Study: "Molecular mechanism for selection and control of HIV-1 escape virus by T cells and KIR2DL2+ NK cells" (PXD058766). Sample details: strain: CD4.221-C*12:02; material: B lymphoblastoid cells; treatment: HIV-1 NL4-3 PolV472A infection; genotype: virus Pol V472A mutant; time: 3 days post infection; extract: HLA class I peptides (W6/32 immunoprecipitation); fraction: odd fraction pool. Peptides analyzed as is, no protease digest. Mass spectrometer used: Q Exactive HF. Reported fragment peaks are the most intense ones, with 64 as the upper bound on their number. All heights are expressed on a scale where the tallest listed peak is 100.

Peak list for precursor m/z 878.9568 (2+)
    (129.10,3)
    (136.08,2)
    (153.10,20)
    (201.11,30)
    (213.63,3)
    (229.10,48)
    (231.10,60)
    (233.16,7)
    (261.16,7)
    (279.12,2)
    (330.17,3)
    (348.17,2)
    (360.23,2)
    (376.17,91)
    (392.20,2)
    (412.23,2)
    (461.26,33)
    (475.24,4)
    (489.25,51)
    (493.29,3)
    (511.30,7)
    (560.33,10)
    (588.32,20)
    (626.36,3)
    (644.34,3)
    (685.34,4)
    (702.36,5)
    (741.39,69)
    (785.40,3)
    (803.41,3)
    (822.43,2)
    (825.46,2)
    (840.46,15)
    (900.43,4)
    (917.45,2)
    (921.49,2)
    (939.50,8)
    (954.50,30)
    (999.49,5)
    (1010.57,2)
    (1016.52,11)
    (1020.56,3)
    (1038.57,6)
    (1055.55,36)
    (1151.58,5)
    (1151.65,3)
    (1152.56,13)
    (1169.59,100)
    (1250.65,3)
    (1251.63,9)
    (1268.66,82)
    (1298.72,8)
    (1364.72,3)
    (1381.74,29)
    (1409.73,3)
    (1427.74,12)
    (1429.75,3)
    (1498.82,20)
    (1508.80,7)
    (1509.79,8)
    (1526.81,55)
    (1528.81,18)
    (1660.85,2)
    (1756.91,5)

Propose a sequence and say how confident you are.
1) PMFIVNTNVPRASVPD - almost certain, 99%

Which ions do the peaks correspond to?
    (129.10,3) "unknown"
    (136.08,2) "unknown"
    (153.10,20) "unknown"
    (201.11,30) "a2"
    (213.63,3) "unknown"
    (229.10,48) "b2"
    (231.10,60) "y2"
    (233.16,7) "int FI-CO"
    (261.16,7) "int FI"
    (279.12,2) "int MF"
    (330.17,3) "y3"
    (348.17,2) "a3"
    (360.23,2) "int FIV"
    (376.17,91) "b3"
    (392.20,2) "int MFI"
    (412.23,2) "int PRAS"
    (461.26,33) "a4"
    (475.24,4) "unknown"
    (489.25,51) "b4"
    (493.29,3) "unknown"
    (511.30,7) "int PRASV"
    (560.33,10) "a5"
    (588.32,20) "b5"
    (626.36,3) "unknown"
    (644.34,3) "y6"
    (685.34,4) "b6-NH3"
    (702.36,5) "b6"
    (741.39,69) "y7"
    (785.40,3) "b7-H2O"
    (803.41,3) "b7"
    (822.43,2) "unknown"
    (825.46,2) "unknown"
    (840.46,15) "y8"
    (900.43,4) "b8-NH3"
    (917.45,2) "b8"
    (921.49,2) "unknown"
    (939.50,8) "unknown"
    (954.50,30) "y9"
    (999.49,5) "b9-NH3"
    (1010.57,2) "unknown"
    (1016.52,11) "b9"
    (1020.56,3) "unknown"
    (1038.57,6) "unknown"
    (1055.55,36) "y10"
    (1151.58,5) "y11-H2O"
    (1151.65,3) "unknown"
    (1152.56,13) "y11-NH3"
    (1169.59,100) "y11"
    (1250.65,3) "y12-H2O"
    (1251.63,9) "y12-NH3"
    (1268.66,82) "y12"
    (1298.72,8) "unknown"
    (1364.72,3) "y13-NH3"
    (1381.74,29) "y13"
    (1409.73,3) "b13-H2O"
    (1427.74,12) "b13"
    (1429.75,3) "unknown"
    (1498.82,20) "a14"
    (1508.80,7) "b14-H2O"
    (1509.79,8) "b14-NH3"
    (1526.81,55) "b14"
    (1528.81,18) "y14"
    (1660.85,2) "unknown"
    (1756.91,5) "p"

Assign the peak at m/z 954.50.
The peak at m/z 954.50 belongs to y9, i.e. the last 9 residues (NVPRASVPD), charge 1+.

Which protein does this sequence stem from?
Macrophage migration inhibitory factor (MIF, P14174, Homo sapiens), residues 2 to 17.

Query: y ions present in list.
y2, y3, y6, y7, y8, y9, y10, y11, y12, y13 and y14.

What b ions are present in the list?
b2, b3, b4, b5, b6, b7, b8, b9, b13 and b14.